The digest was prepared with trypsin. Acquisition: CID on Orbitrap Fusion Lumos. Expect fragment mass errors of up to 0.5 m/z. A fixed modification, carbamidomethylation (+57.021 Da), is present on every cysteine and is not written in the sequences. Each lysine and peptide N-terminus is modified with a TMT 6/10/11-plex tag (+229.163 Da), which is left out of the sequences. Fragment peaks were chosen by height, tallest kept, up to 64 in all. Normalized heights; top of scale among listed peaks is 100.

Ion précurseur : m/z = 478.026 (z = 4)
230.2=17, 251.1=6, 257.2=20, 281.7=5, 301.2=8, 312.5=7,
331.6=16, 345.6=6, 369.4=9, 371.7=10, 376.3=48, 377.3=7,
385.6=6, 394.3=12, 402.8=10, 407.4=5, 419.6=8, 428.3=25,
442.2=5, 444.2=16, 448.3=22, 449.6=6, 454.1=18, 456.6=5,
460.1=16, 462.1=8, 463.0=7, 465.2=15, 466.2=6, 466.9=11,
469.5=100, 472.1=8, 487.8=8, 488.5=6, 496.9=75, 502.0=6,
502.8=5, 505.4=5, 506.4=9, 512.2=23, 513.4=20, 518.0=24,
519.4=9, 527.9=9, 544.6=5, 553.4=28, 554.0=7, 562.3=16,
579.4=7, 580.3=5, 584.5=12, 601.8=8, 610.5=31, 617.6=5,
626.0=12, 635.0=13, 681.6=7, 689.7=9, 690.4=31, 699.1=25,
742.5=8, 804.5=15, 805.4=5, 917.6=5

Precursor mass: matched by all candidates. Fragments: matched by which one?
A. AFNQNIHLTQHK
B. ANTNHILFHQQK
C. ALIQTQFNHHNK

Select A (AFNQNIHLTQHK). Matched ions (b and y): 25 for A, 9 for B and 6 for C.

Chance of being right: 99%
Labelled peaks: 376.3 (y1); 513.4 (y2); 257.2 (y2++); 742.5 (y4); 371.7 (y4++); 428.3 (y5++); 496.9 (y6++); 331.6 (y6+++); 553.4 (y7++); 369.4 (y7+++); 610.5 (y8++); 301.2 (b1); 448.3 (b2); 562.3 (b3); 690.4 (b4); 804.5 (b5); 917.6 (b6); 527.9 (b7++); 584.5 (b8++); 635.0 (b9++); 699.1 (b10++); 512.2 (b11+++); 626.0 (b9-H2O++); 377.3 (y1 iso1); 805.4 (b5 iso1)